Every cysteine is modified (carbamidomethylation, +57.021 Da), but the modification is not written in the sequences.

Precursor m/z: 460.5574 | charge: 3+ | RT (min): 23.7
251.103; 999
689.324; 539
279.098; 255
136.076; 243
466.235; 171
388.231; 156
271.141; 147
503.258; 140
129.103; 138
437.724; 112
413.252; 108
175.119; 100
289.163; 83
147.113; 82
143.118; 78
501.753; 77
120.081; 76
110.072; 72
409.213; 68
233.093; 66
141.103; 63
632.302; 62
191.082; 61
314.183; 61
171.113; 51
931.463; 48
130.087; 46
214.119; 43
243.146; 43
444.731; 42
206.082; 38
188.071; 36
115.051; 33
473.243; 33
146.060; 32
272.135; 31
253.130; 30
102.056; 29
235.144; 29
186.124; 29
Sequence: DYVAK(+114.04)GEDVNR [99%]
Modified residues: a diglycine remnant of ubiquitin on K5
Theoretical neutral mass: 1378.6477 Da
Mass error: +1.9 ppm
Explained intensity: 73%
Source protein: Myotrophin (MTPN, P58546)
Protein's organism: Homo sapiens
Residues whose order the peaks leave open: D1-Y2
Matched peaks: 102.06 [E immonium], 136.08 [Y immonium], 143.12 [int(VA-CO)], 171.11 [int(VA)], 175.12 [y1], 186.12 [int(VN-CO)], 214.12 [int(VN)], 251.10 [a2], 272.14 [y2-NH3], 279.10 [b2], 289.16 [y2], 314.18 [int(AK(+114.04))], 388.23 [y3], 413.25 [int(VAK(+114.04))], 466.24 [y7 2+], 501.75 [y8 2+], 503.26 [y4], 632.30 [y5], 689.32 [y6], 931.46 [y7]

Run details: Derived from Homo sapiens. Sample conditions: strain: U2OS; material: cells; treatment: MG132 (proteasome inhibitor); dose: 10 µM; time: 4 h; medium: DMEM with 10% fetal bovine serum; extract: diGly (K-ε-GG) antibody enrichment; fraction: pool P2. The proteins underwent trypsin digestion. Mass spectrometer: Q Exactive. Fragmentation method: HCD.